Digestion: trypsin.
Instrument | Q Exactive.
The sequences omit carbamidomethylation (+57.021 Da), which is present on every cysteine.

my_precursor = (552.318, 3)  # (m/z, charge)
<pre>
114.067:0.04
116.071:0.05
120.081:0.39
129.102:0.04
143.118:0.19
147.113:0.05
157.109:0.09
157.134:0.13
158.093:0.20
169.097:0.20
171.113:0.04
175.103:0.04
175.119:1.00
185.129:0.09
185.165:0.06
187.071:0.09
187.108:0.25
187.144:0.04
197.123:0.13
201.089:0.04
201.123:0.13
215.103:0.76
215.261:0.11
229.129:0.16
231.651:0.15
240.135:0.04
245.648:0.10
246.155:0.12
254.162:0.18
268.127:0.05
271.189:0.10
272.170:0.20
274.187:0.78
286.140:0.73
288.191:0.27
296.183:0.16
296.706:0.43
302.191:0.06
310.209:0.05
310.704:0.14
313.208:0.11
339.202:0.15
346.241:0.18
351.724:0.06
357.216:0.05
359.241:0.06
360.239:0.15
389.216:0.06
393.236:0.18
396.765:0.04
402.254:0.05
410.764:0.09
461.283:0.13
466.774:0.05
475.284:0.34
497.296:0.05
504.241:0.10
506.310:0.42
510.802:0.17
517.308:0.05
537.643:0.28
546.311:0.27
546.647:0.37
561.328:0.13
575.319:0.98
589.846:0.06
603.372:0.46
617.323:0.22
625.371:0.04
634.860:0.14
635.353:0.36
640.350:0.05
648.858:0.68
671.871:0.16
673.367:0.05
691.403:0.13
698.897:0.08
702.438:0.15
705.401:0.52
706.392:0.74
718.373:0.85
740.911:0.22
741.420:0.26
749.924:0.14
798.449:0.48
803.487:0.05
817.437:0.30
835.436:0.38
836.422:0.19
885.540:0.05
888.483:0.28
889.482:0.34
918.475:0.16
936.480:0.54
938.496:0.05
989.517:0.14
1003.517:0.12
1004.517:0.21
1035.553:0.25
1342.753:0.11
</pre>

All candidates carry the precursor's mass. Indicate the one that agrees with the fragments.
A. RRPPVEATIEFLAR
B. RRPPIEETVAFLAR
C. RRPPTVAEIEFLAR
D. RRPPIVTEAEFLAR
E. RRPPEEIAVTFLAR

D: RRPPIVTEAEFLAR. Series b and y, matched ions: 16 for A, 16 for B, 16 for C, 24 for D and 14 for E.

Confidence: very strong
Labelled peaks: imm. F 120.08, b2++ 157.11, LA-CO internal 157.13, y1-NH3+ 158.09, y1+ 175.12, LA internal 185.13, b3-NH3++ 197.12, EA internal 201.09, VT internal 201.12, y2-NH3+ 229.13, b4-NH3++ 245.65, y2+ 246.16, b4++ 254.16, b2-NH3+ 296.18, b5-NH3++ 302.19, b5++ 310.70, b2+ 313.21, b6-NH3++ 351.72, y3+ 359.24, b6++ 360.24, b3-NH3+ 393.24, b7-NH3++ 402.25, b7++ 410.76, b8-NH3++ 466.77, b8++ 475.28, y4+ 506.31, b9++ 510.80, parent-H2O+++ 546.31, parent-NH3+++ 546.65, b10++ 575.32, b5-NH3+ 603.37, y5+ 635.35, b11-NH3++ 640.35, b11++ 648.86, y12++ 671.87, b6-NH3+ 702.44, b12++ 705.40, y6+ 706.39, b13++ 740.91, y13-NH3++ 741.42, y13++ 749.92, b7-NH3+ 803.49, y7+ 835.44, y8-H2O+ 918.48, y8+ 936.48, y9+ 1035.55, y12+ 1342.75
Apparently also in the isolation window: VDAVTLDDVR/2 at m/z 551.79, with b2+ 215.10, y2+ 274.19, b3+ 286.14, y3+ 389.22, y4+ 504.24, y5+ 617.32, y6+ 718.37, y8+ 888.48